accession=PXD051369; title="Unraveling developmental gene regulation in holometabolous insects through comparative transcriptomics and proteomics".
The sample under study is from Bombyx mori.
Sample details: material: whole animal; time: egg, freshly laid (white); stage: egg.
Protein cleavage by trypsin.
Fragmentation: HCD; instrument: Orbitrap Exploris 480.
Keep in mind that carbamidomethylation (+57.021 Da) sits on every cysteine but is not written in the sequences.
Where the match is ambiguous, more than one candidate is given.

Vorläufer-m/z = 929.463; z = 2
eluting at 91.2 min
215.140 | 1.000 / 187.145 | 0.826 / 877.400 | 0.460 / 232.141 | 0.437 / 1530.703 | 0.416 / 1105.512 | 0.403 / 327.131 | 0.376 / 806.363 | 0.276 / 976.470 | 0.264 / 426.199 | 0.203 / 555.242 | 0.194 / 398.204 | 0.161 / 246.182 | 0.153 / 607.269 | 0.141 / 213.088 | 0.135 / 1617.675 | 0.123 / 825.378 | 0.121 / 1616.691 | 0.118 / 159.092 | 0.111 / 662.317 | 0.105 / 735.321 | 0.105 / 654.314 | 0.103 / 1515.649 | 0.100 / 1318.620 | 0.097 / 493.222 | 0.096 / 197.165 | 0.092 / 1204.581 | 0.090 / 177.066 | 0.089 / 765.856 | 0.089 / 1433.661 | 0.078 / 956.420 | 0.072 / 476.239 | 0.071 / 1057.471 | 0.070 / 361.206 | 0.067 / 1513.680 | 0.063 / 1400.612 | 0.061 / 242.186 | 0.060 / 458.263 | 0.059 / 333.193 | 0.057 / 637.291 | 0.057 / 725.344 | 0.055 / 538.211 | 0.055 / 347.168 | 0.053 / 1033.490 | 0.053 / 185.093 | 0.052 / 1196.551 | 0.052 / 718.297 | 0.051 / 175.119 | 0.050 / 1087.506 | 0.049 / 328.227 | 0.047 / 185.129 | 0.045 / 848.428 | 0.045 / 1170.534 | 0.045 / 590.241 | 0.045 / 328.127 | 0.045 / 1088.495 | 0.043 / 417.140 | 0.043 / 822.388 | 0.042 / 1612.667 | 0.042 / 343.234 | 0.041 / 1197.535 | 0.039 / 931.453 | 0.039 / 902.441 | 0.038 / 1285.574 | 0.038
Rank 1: TIIPDNVEVAAQNCWK
Confidence: 99%
Runners-up: nothing close
Modifications: only the fixed ones
Chemical formula: C81H128N22O26S
Theoretical neutral mass: 1856.9091 Da
Bond coverage: 13 of 15
Measured neutral mass: 1856.911 Da
Order taken from the database: T1-I2, W15-K16
Ion assignments:
215.140 | 1.000 = b(2)+ / 187.145 | 0.826 = a(2)+ / 877.400 | 0.460 = y(7)+ / 232.141 | 0.437 = unknown / 1530.703 | 0.416 = y(13)+ / 1105.512 | 0.403 = y(9)+ / 327.131 | 0.376 = internal PDN / 806.363 | 0.276 = y(6)+ / 976.470 | 0.264 = y(8)+ / 426.199 | 0.203 = internal PDNV / 555.242 | 0.194 = internal PDNVE / 398.204 | 0.161 = unknown / 246.182 | 0.153 = unknown / 607.269 | 0.141 = y(4)+ / 213.088 | 0.135 = internal PD / 1617.675 | 0.123 = unknown / 825.378 | 0.121 = unknown / 1616.691 | 0.118 = unknown / 159.092 | 0.111 = immonium W / 662.317 | 0.105 = unknown / 735.321 | 0.105 = y(5)+ / 654.314 | 0.103 = internal PDNVEV / 1515.649 | 0.100 = unknown / 1318.620 | 0.097 = y(11)+ / 493.222 | 0.096 = y(3)+ / 197.165 | 0.092 = unknown / 1204.581 | 0.090 = y(10)+ / 177.066 | 0.089 = unknown / 765.856 | 0.089 = y(13)++ / 1433.661 | 0.078 = y(12)+ / 956.420 | 0.072 = unknown / 476.239 | 0.071 = unknown / 1057.471 | 0.070 = unknown / 361.206 | 0.067 = unknown / 1513.680 | 0.063 = y(13)-NH3+ / 1400.612 | 0.061 = unknown / 242.186 | 0.060 = unknown / 458.263 | 0.059 = unknown / 333.193 | 0.057 = y(2)+ / 637.291 | 0.057 = unknown / 725.344 | 0.055 = unknown / 538.211 | 0.055 = unknown / 347.168 | 0.053 = unknown / 1033.490 | 0.053 = unknown / 185.093 | 0.052 = internal PD-CO / 1196.551 | 0.052 = unknown / 718.297 | 0.051 = y(5)-NH3+ / 175.119 | 0.050 = unknown / 1087.506 | 0.049 = y(9)-H2O+ / 328.227 | 0.047 = b(3)+ / 185.129 | 0.045 = unknown / 848.428 | 0.045 = unknown / 1170.534 | 0.045 = unknown / 590.241 | 0.045 = y(4)-NH3+ / 328.127 | 0.045 = unknown / 1088.495 | 0.043 = y(9)-NH3+ / 417.140 | 0.043 = unknown / 822.388 | 0.042 = unknown / 1612.667 | 0.042 = unknown / 343.234 | 0.041 = unknown / 1197.535 | 0.039 = unknown / 931.453 | 0.039 = unknown / 902.441 | 0.038 = unknown / 1285.574 | 0.038 = unknown
Probable second peptide in the scan: KITDDDLTMYWDDVK [z=2] - b(2)+ 242.186, y(2)+ 246.182, b(3)+ 343.234, y(3)+ 361.206, b(4)+ 458.263, y(4)+ 476.239, y(5)+ 662.317, y(6)+ 825.378, y(7)+ 956.420, b(9)+ 1033.490, y(8)+ 1057.471, b(10)+ 1196.551, y(10)+ 1285.574, y(11)+ 1400.612, y(13)+ 1616.691